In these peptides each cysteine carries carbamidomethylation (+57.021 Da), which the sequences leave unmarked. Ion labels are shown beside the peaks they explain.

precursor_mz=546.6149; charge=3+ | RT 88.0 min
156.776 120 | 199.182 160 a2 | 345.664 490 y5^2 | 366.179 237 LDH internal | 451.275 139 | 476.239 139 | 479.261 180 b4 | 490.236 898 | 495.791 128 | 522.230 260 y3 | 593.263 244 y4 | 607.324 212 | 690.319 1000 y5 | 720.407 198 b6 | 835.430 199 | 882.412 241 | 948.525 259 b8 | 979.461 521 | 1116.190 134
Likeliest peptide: ILDHIQLDPAEW(diox)R, probability 0.40; anything else, probability 0.60
Observed mass: 1636.823 Da

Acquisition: The study covers Ramazzottius varieornatus and Hypsibius exemplaris. Sample details: material: storage cells; treatment: starved 48 h. Proteolytic enzyme: trypsin. Run on Orbitrap Exploris 480, fragmented with HCD.